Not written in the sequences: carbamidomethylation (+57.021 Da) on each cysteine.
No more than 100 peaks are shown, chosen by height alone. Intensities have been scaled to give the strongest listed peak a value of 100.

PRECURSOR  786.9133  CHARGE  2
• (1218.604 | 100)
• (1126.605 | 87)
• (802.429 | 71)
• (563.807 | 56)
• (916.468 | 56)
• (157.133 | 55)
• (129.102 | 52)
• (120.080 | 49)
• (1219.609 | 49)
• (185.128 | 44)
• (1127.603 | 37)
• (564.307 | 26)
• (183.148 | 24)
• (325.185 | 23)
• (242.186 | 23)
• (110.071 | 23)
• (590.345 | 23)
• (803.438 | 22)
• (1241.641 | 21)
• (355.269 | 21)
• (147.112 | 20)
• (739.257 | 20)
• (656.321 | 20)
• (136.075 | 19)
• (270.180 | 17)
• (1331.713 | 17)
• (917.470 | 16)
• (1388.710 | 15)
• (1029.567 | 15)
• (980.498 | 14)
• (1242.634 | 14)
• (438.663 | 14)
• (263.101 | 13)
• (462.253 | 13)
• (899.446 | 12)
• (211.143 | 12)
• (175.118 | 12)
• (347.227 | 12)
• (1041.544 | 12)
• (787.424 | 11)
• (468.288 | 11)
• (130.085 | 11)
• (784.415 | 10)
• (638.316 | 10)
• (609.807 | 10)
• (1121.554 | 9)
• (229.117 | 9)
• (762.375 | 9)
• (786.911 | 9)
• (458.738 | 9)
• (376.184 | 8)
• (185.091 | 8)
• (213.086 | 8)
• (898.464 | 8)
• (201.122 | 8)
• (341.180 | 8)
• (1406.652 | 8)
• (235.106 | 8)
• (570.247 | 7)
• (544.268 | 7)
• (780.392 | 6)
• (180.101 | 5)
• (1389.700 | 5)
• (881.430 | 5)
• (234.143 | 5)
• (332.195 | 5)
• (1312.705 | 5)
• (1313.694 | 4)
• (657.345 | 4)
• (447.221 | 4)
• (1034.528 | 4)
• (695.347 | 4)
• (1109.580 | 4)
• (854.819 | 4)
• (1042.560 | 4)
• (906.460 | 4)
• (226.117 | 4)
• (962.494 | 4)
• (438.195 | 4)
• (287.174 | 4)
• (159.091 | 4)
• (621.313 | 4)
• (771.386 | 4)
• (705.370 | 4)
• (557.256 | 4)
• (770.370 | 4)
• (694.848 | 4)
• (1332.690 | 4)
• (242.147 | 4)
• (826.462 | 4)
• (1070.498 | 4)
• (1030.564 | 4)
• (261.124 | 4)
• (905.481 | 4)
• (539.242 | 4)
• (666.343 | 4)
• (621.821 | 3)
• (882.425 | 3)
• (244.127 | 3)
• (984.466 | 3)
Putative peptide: ALFDPINPDKDTVK
Estimated confidence: 99%
Close rivals: n/a
Modified residues: none
Theoretical neutral mass: 1571.8195 Da
Mass error: -4.8 ppm
Share of listed intensity explained: 64%
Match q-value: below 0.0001
Protein match: Transmembrane protein 143 (MEDL_32206, A0A8S3SL11)
Species: Mytilus edulis
Order not shown by the fragments: A1-L2, T12-V13
Ion assignments:
1126.605,y10
802.429,y7
563.807,y10++
916.468,y8
157.133,a2
129.102,y1-H2O
120.080,F immonium
185.128,b2
1127.603,y10 13C
564.307,y10++ 13C
183.148,PI-CO internal
325.185,PIN internal
590.345,y5
803.438,y7 13C
1241.641,y11
147.112,y1
656.321,PDKDTV internal
917.470,y8 13C
1388.710,y12
1029.567,y9
1242.634,y11 13C
263.101,FD internal
462.253,y4
899.446,y8-NH3
211.143,PI internal
347.227,y3
130.085,y1-NH3
784.415,y7-H2O
786.911,p++
458.738,y8++
376.184,LFD internal
185.091,DP-CO internal
213.086,DP internal
898.464,y8-H2O
201.122,TV internal
341.180,PDK internal
235.106,FD-CO internal
544.268,b5
332.195,b3
447.221,b4
695.347,y12++ 13C
1109.580,y10-NH3
621.313,y11++
705.370,y6
557.256,PDKDT internal
694.848,y12++
1030.564,y9 13C
621.821,y11++ 13C
244.127,DK internal

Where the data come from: This one is from Mytilus edulis. Conditions of this sample: material: digestive gland mitochondria; extract: phosphoprotein enrichment; treatment: normoxic control. The proteins underwent trypsin digestion. Mass spectrometer used: Q Exactive.